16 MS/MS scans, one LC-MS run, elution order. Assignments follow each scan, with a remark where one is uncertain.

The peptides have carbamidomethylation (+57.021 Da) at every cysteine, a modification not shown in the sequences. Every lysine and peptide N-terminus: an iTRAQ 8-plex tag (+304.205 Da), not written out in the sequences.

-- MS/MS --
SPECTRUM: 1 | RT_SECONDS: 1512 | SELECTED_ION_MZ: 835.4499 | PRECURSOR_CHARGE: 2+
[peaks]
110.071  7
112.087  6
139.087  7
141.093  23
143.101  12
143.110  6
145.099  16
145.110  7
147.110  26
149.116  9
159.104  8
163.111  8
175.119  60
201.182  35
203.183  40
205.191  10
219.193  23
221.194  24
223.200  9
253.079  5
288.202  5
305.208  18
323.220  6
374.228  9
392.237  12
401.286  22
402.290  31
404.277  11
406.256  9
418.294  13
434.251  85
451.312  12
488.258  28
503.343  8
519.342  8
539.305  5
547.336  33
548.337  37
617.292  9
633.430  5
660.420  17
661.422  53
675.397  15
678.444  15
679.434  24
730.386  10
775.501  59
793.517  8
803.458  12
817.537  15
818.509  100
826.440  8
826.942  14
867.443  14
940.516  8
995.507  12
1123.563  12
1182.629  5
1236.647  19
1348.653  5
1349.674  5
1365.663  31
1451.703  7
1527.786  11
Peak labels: b1+ = 434.251 | y1+ = 175.119 | b2+ = 547.336 | y4+ = 488.258 | y10+ = 1236.647 | b3+ = 675.397 | y7+ = 867.443 | parent-NH3++ = 826.942 | b4+ = 803.458 | y9+ = 1123.563 | y8+ = 995.507 | y6+ = 730.386 | y5+ = 617.292 | a1+ = 406.256 | a2+ = 519.342 | parent-H2O++ = 826.440 | b5+ = 940.516 | Imm-H = 110.071 | Imm-R-NH3 = 112.087 | b7+ = 1182.629
First choice: ELQQHLEGQQR (confident, 99%)
Formula: C63[13C]7H116N23[15N]O23
Calculated mass: 1668.8850 Da
Protein match: Uso1p (C7M84_010184, A0A423T4T4)
Residues the ladder does not order: G8-Q10

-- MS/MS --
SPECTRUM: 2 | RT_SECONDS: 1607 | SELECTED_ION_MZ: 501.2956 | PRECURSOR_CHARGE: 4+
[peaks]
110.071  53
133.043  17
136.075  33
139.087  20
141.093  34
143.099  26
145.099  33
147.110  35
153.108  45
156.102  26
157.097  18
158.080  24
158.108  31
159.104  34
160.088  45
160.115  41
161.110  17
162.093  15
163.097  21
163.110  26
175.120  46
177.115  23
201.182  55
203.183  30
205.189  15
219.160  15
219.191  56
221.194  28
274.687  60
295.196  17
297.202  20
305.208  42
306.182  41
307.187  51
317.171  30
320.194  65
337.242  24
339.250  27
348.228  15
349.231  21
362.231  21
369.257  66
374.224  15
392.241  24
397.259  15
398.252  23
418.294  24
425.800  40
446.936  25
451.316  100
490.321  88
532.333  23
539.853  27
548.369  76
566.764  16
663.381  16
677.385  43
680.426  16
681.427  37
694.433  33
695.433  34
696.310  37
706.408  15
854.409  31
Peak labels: y1+ = 451.316 | b3++ = 490.321 | y2+ = 548.369 | b1++ = 369.257 | y2++ = 274.687 | b6++ = 677.385 | b2++ = 425.800 | y8++++ = 317.171 | b4++ = 539.853 | Imm-C(cam) = 133.043
First choice: KIEVCDTPK (confident, 99%)
Formula: C67[13C]21H152N21[15N]3O25S
Calculated mass: 2001.1697 Da
Protein match: Sm domain-containing protein (C7M84_004635, A0A3R7N438)
Residues the ladder does not order: C5-D6

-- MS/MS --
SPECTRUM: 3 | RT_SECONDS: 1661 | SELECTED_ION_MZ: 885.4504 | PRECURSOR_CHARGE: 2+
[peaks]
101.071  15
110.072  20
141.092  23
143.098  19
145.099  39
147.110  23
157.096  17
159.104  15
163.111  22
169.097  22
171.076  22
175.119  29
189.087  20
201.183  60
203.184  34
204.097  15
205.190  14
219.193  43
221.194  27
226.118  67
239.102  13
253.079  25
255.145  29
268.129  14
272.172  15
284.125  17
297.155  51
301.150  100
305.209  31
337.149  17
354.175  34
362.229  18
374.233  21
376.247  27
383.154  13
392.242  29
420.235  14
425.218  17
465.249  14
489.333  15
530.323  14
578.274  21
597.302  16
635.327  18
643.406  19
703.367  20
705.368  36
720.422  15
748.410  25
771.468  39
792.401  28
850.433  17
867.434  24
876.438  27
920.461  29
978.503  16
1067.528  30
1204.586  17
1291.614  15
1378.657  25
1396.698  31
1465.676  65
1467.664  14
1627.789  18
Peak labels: y7+ = 705.368 | y10+ = 1067.528 | b1+ = 392.242 | y1+ = 175.119 | y9+ = 920.461 | y8+ = 792.401 | parent-H2O++ = 876.438 | y13+ = 1378.657 | Imm-H = 110.072 | b4+ = 703.367 | y11+ = 1204.586 | b5+ = 850.433 | b6+ = 978.503 | Imm-Q = 101.071 | y12+ = 1291.614
First choice: SSSHFQSPTFGAGR (confident, 99%)
Formula: C70[13C]7H116N23[15N]O24
Calculated mass: 1768.8800 Da
Protein match: Laminin subunit alpha (C7M84_002668, A0A423TQC0)
Residues the ladder does not order: P8-G13

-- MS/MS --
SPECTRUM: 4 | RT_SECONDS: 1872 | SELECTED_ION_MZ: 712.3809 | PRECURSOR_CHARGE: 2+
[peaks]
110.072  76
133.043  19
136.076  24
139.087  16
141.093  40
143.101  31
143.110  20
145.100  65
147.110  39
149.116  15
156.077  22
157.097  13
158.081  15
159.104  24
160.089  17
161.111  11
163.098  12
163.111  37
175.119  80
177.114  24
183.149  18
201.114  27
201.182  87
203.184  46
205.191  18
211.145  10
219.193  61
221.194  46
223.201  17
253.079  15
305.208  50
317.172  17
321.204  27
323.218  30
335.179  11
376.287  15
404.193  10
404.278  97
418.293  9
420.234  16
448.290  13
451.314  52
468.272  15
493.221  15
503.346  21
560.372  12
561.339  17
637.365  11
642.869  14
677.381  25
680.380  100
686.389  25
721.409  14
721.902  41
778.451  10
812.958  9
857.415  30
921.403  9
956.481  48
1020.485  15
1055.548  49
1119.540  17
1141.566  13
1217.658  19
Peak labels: parent-CH4SO++ = 680.380 | b1+ = 404.278 | y1+ = 175.119 | y9-CH4SO+ = 956.481 | y8-CH4SO+ = 857.415 | b2+ = 503.346 | a1+ = 376.287 | y9+ = 1020.485 | b3+ = 560.372 | y3+ = 404.193 | y8+ = 921.403
First choice: VVGIAM(ox)ENDR (fairly confident, 90%)
Formula: C52[13C]7H102N17[15N]O20S
Calculated mass: 1422.7444 Da
Protein match: Spectrin beta chain (C7M84_024728, A0A423U089)
Residues the ladder does not order: I4-E7, N8-D9

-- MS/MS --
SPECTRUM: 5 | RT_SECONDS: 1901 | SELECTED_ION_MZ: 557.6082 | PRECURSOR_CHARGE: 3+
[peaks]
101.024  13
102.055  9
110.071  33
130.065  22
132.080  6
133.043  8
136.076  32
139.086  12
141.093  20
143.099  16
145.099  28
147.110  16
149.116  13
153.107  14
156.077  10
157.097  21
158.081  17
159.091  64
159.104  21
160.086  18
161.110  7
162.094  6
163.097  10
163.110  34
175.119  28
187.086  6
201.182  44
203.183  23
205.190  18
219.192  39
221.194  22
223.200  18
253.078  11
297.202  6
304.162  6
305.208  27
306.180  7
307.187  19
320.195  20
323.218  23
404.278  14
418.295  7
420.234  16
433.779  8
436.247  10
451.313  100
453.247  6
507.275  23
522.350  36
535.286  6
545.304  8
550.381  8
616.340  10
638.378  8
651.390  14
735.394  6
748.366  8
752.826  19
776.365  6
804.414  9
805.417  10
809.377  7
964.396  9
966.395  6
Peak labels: y1+ = 175.119 | b2+ = 507.275 | b1+ = 420.234 | y6+ = 616.340 | Imm-E = 102.055 | Imm-C(cam) = 133.043 | y5+ = 545.304 | b5+ = 748.366 | y7+ = 776.365
First choice: DSPSGFCAAEAVR (fairly confident, 90%)
Formula: C63[13C]7H111N20[15N]O24S
Calculated mass: 1669.8037 Da
Protein match: Uncharacterized protein (C7M84_024342, A0A3R7QXX3)
Residues the ladder does not order: P3-G5, A9-V12

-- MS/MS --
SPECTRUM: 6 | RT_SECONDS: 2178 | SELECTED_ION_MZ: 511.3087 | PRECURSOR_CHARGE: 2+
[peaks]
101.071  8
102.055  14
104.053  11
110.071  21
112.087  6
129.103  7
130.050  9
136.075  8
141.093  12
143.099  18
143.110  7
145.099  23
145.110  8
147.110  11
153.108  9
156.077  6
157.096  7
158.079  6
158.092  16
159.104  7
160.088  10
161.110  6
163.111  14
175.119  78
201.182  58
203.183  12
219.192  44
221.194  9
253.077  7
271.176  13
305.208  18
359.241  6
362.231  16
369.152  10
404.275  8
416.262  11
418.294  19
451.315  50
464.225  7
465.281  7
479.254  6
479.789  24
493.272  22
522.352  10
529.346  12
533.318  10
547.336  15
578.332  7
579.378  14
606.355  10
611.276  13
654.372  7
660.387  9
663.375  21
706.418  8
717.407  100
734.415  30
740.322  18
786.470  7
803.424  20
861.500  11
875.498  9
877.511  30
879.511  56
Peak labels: y1+ = 175.119 | b5+ = 734.415 | b2+ = 493.272 | b4+ = 663.375 | b1+ = 362.231 | y1-NH3+ = 158.092 | y2-NH3+ = 271.176 | y5+ = 529.346 | y4+ = 416.262 | Imm-M = 104.053 | b3+ = 606.355 | y6+ = 660.387 | a5+ = 706.418 | a2+ = 465.281 | y3+ = 359.241 | Imm-R-NH3 = 112.087
First choice: GMLGALR (confident, 99%)
Formula: C37[13C]7H80N13[15N]O11S
Calculated mass: 1020.6057 Da
Residues the ladder does not order: none

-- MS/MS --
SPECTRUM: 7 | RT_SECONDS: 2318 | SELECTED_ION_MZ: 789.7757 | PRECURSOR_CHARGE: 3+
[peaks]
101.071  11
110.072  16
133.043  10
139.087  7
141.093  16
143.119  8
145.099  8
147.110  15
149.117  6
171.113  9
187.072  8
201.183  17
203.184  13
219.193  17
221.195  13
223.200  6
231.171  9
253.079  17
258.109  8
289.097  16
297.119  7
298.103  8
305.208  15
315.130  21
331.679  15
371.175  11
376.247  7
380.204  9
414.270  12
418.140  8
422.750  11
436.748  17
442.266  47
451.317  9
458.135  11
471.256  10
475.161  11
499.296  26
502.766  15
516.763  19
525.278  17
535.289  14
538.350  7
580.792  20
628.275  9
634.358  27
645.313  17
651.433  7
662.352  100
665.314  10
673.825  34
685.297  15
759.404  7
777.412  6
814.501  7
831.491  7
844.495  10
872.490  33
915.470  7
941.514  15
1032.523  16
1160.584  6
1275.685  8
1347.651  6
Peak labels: Imm-H = 110.072 | Imm-Q = 101.071 | y1+ = 451.317 | y2+ = 538.350 | y3+ = 651.433 | b5+ = 831.491 | y4+ = 814.501 | b11++ = 777.412
First choice: QGEVLLSQQEHYLSK (fairly confident, 90%)
Formula: C91[13C]14H171N27[15N]2O32
Calculated mass: 2366.3055 Da
Protein match: Spectrin beta chain (C7M84_024728, A0A423U089)
Residues the ladder does not order: Q1-L5, L6-H11

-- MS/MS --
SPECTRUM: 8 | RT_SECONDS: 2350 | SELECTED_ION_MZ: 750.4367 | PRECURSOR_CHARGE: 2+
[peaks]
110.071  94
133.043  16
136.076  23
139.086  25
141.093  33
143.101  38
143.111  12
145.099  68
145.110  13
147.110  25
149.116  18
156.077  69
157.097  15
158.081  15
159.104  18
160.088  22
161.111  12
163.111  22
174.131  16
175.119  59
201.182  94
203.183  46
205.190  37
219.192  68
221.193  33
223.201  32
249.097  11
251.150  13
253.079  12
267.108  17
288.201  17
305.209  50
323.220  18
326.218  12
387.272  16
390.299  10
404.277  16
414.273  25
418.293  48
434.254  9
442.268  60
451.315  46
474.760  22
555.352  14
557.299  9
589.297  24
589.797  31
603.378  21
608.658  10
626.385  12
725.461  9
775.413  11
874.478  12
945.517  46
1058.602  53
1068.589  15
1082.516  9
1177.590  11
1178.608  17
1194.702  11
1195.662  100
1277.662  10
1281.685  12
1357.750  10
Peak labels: Imm-H = 110.071 | b1+ = 442.268 | y1+ = 175.119 | y9+ = 1058.602 | y8+ = 945.517 | a1+ = 414.273 | y3+ = 387.272 | b2+ = 555.352 | b3+ = 626.385 | y7+ = 874.478 | y6+ = 775.413 | b4+ = 725.461 | b7++ = 557.299
First choice: HIAVMQELVR (confident, 99%)
Formula: C59[13C]7H114N19[15N]O17S
Calculated mass: 1498.8597 Da
Protein match: Beta-glucuronidase (C7M84_021841, A0A423S8R7)
Residues the ladder does not order: M5-E7, L8-V9

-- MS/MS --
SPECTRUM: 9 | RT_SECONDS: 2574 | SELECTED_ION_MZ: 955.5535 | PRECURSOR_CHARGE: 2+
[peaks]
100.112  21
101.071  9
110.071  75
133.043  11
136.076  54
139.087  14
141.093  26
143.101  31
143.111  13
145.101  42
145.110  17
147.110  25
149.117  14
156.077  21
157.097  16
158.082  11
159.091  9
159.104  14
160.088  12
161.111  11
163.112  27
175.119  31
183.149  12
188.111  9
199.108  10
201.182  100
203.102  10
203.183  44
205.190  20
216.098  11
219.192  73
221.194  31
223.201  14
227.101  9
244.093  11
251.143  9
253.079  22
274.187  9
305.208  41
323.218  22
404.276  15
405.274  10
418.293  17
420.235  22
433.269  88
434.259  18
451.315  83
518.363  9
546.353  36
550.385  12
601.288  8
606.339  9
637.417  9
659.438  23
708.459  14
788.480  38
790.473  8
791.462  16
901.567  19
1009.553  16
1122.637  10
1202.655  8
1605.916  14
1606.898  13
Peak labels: b1+ = 433.269 | y1+ = 451.315 | b4+ = 788.480 | b2+ = 546.353 | b3+ = 659.438 | b5+ = 901.567 | y7+ = 1009.553 | y4+ = 708.459 | y2+ = 550.385 | a1+ = 405.274 | y8+ = 1122.637 | a2+ = 518.363 | y3+ = 637.417 | Imm-Q = 101.071 | b8+ = 1202.655
First choice: QILEIGEDASVK (confident, 99%)
Formula: C70[13C]14H144N20[15N]2O27
Calculated mass: 1909.0982 Da
Protein match: Ubiquilin-4 (C7M84_002805, A0A3R7PPE5)
Residues the ladder does not order: G6-D8

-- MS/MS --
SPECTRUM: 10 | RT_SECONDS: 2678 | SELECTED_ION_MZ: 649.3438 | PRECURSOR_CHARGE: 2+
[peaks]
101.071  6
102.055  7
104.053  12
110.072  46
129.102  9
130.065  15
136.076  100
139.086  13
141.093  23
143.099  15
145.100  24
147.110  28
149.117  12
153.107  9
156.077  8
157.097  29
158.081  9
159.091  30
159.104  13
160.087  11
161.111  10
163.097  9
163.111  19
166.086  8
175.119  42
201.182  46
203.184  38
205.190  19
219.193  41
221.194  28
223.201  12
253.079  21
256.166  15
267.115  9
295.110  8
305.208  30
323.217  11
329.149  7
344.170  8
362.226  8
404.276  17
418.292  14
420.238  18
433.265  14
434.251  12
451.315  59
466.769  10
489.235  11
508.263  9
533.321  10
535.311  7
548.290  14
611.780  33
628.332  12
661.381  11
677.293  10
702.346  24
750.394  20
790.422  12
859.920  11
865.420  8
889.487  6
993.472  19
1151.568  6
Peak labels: y1+ = 175.119 | Imm-W = 159.091 | y5+ = 750.394 | b2+ = 548.290 | b1+ = 433.265 | b4+ = 790.422 | b3+ = 661.381 | y3+ = 508.263 | y2-NH3+ = 344.170 | y6+ = 865.420 | Imm-E = 102.055 | Imm-Q = 101.071
First choice: QDLEFWR (tentative, 45%); or QDIEFWR (tentative, 45%)
Mass alone cannot separate the I and L versions.

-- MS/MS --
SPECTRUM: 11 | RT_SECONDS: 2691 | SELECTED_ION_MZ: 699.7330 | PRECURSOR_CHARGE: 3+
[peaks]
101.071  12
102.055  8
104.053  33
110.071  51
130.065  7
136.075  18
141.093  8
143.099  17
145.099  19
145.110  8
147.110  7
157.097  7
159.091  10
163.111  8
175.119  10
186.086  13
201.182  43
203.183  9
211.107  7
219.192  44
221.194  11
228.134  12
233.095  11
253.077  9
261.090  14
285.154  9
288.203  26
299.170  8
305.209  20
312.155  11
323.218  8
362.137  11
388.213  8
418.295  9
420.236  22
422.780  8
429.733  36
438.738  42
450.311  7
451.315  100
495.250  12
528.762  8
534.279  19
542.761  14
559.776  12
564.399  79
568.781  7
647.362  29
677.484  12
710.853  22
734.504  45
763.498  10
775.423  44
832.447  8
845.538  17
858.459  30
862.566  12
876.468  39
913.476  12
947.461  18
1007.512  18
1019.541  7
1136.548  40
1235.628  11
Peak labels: y1+ = 451.315 | y2+ = 564.399 | y4+ = 734.504 | b5+ = 775.423 | b8+ = 1136.548 | b6+ = 876.468 | Imm-M = 104.053 | b6-H2O+ = 858.459 | b4+ = 647.362 | b1+ = 420.236 | intact tag = 305.209 | b3+ = 534.279 | b7+ = 1007.512 | y5-NH3+ = 845.538 | int(ME) = 261.090 | int(QG) = 186.086 | Imm-Q = 101.071 | y5+ = 862.566 | int(VQ) = 228.134 | y3+ = 677.484 | b9+ = 1235.628 | int(TME) = 362.137 | int(TM) = 233.095 | int(VQG) = 285.154 | Imm-E = 102.055 | int(GLQ) = 299.170
First choice: DGGLQTMEVQGILK (confident, 99%)
Formula: C77[13C]14H157N23[15N]2O28S
Calculated mass: 2096.1761 Da
Protein match: Coatomer subunit delta (C7M84_024141, A0A423U1U4)
Residues the ladder does not order: none

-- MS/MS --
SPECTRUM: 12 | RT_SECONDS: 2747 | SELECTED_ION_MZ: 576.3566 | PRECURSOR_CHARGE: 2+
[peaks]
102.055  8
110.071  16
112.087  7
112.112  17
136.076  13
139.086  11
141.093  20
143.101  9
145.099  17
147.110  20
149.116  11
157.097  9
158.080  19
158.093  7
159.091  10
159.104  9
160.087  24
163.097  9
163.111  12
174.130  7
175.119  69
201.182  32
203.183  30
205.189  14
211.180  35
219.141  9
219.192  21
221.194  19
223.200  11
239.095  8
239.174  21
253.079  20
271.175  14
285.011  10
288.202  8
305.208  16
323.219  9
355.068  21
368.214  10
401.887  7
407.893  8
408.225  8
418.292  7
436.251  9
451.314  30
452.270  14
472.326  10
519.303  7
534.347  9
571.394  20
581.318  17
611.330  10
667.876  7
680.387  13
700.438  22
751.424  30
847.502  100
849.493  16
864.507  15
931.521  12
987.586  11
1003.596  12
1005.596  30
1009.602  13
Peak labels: y1+ = 175.119 | b4+ = 751.424 | y6+ = 700.438 | y5+ = 571.394 | b2+ = 581.318 | b5+ = 864.507 | y2-NH3+ = 271.175 | b3+ = 680.387 | y4+ = 472.326 | y2+ = 288.202 | Imm-E = 102.055 | Imm-R-NH3 = 112.087 | y1-NH3+ = 158.093
First choice: FEVAIIR (confident, 98%)
Formula: C47[13C]7H90N13[15N]O13
Calculated mass: 1150.7017 Da
Protein match: Sodium-calcium exchanger 1 isoform 1 (C7M84_012509, A0A3R7Q5S5)
Residues the ladder does not order: none

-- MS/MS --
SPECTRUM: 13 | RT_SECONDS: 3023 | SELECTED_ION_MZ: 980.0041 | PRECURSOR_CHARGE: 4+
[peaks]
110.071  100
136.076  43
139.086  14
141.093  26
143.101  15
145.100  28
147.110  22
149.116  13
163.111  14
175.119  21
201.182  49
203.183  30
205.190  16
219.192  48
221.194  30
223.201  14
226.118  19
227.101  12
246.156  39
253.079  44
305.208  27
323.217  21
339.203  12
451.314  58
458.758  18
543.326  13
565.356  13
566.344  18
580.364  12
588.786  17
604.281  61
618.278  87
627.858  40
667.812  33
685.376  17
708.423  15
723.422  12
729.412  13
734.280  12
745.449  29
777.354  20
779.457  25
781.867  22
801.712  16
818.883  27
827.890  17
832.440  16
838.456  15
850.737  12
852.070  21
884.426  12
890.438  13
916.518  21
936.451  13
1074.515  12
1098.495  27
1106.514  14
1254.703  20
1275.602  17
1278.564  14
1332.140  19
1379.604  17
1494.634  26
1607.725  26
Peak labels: Imm-H = 110.071 | y1+ = 451.314 | y8++ = 627.858 | y4+ = 779.457 | y5+ = 916.518 | y8+ = 1254.703 | b20++ = 1332.140 | y5++ = 458.758 | b19++ = 1275.602 | b18+++ = 801.712 | y3+ = 708.423 | b19+++ = 850.737 | int(IPQ) = 339.203 | y2+ = 580.364
First choice: TVEAIEQHMAEGQREEEMFIPQLHAQEK (fairly confident, 90%)
Formula: C155[13C]14H270N46[15N]2O54S2
Calculated mass: 3915.9709 Da
Protein match: Peptidase M24 domain-containing protein (C7M84_016421, A0A423SMZ4)
Residues the ladder does not order: T1-M18, P21-L23

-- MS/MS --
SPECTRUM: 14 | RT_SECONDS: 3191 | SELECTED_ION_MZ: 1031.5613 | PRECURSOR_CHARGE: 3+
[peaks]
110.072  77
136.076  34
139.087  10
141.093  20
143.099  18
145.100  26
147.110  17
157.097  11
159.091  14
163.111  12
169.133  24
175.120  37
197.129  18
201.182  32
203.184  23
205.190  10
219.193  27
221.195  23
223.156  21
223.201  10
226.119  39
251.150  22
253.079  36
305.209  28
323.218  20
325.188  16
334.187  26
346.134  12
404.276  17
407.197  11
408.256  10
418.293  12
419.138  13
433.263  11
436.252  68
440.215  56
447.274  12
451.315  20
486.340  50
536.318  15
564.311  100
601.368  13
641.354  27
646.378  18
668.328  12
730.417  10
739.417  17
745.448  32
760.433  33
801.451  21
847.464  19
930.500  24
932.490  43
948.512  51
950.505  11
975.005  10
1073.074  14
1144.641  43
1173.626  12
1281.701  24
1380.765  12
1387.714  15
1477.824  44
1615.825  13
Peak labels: b2+ = 564.311 | Imm-H = 110.072 | b1+ = 436.252 | int(PQVD) = 440.215 | b6+ = 948.512 | y4+ = 486.340 | y13+ = 1477.824 | y8+ = 932.490 | y10+ = 1144.641 | int(QP) = 226.119 | y1+ = 175.120 | b4+ = 760.433 | y11++ = 641.354 | int(PVH) = 334.187 | b6-H2O+ = 930.500 | int(PV-CO) = 169.133 | y11+ = 1281.701 | int(HI) = 251.150 | int(HI-CO) = 223.156 | y7+ = 801.451 | b5+ = 847.464 | int(PV) = 197.129 | y13++ = 739.417 | int(QPV) = 325.188 | b10+ = 1387.714 | a2+ = 536.318 | y19++ = 1073.074 | y5+ = 601.368 | b12+ = 1615.825 | int(PVHI) = 447.274 | b8+ = 1173.626 | y12+ = 1380.765 | int(PQVDVE) = 668.328 | y6+ = 730.417 | b15++ = 975.005 | a1+ = 408.256
First choice: MQPVSTPQVDVEPVHIVMAEDLVVR (fairly confident, 90%)
Formula: C129[13C]7H226N35[15N]O41S2
Calculated mass: 3091.6353 Da
Protein match: Coatomer subunit delta (C7M84_024141, A0A423U1U4)
Residues the ladder does not order: P3-V4, P7-Q8, V9-D10, V11-E12, I16-V17, L22-V24

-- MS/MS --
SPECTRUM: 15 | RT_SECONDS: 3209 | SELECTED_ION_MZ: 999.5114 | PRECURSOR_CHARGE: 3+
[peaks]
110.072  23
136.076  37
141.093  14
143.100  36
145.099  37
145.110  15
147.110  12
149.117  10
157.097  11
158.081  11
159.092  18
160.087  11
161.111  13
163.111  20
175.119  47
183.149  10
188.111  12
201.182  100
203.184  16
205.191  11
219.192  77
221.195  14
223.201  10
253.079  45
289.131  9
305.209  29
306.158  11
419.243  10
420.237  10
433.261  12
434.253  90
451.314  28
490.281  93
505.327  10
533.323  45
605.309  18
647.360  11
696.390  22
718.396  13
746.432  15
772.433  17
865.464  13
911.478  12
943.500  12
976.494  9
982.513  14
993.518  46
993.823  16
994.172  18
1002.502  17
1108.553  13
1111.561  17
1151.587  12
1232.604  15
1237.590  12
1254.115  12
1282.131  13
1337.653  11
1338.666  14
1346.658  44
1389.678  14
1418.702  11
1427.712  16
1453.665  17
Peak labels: y4+ = 490.281 | b1+ = 434.253 | y1+ = 175.119 | y8+ = 993.518 | b2+ = 533.323 | Imm-Y = 136.076 | b3+ = 696.390 | y5+ = 605.309 | y12+ = 1453.665 | b7+ = 1111.561 | b8++ = 772.433 | b12++ = 1002.502 | parent-NH3+++ = 993.823 | y18++ = 1232.604 | b6+ = 982.513 | y7+ = 865.464 | y9+ = 1108.553 | y19++ = 1282.131 | y6+ = 718.396 | b5+ = 911.478 | b16++ = 1254.115 | y10+ = 1237.590 | y2+ = 306.158 | a2+ = 505.327 | y3+ = 419.243 | y8-NH3+ = 976.494 | y2-NH3+ = 289.131
First choice: EVYTNAEKSEEDQFLDALMR (confident, 99%)
Formula: C116[13C]14H206N32[15N]2O44S
Calculated mass: 2995.5058 Da
Protein match: Putative poly(U)-specific endoribonuclease-like (C7M84_015390, A0A3R7LWS7)
Residues the ladder does not order: T4-N5, S9-E10

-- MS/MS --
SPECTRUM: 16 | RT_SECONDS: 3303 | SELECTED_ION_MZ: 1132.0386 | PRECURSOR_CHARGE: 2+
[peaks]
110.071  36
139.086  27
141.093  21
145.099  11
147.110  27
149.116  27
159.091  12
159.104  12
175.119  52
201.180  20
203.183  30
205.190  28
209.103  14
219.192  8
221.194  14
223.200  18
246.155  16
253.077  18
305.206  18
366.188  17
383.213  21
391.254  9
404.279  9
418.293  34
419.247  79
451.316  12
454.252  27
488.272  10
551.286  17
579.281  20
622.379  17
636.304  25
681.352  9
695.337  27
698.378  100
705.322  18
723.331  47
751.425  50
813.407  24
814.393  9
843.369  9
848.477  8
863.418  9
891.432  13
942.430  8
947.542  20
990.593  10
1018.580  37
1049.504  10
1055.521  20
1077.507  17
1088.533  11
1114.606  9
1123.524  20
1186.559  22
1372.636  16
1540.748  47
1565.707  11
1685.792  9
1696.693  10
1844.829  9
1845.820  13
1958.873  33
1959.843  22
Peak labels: y6+ = 698.378 | b1+ = 419.247 | y1+ = 175.119 | y13+ = 1540.748 | b4+ = 723.331 | Imm-H = 110.071 | y4+ = 454.252 | b3+ = 636.304 | y7+ = 813.407 | y10+ = 1186.559 | y3+ = 383.213 | b2+ = 579.281 | y9+ = 1055.521 | parent-NH3++ = 1123.524 | b4-H2O+ = 705.322 | b7+ = 1077.507 | y3-NH3+ = 366.188 | a2+ = 551.286 | y2+ = 246.155 | y11+ = 1372.636 | int(AH) = 209.103 | b6+ = 891.432 | y16+ isotope = 1845.820 | Imm-W = 159.091 | b11+ = 1565.707 | a7+ = 1049.504 | y16+ = 1844.829 | a1+ = 391.254 | y6-NH3+ = 681.352 | y14++ = 814.393 | y8+ = 942.430
First choice: NCGSPAWMLEDMLAHAR (confident, 99%)
Formula: C89[13C]7H151N28[15N]O28S3
Calculated mass: 2262.0651 Da
Protein match: Sphingomyelin phosphodiesterase (C7M84_010763, A0A423T323)
Residues the ladder does not order: P5-A6, M12-L13

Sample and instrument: Species: Penaeus vannamei. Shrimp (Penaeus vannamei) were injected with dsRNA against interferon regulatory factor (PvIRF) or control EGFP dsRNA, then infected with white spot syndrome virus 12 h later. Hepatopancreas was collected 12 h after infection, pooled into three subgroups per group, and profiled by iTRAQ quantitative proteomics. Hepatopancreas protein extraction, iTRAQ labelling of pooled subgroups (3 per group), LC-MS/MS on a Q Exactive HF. Experimental condition: material: hepatopancreas; treatment: white spot syndrome virus infection; time: 12 h post infection. Protease used: trypsin. MS/MS acquired on Q Exactive HF.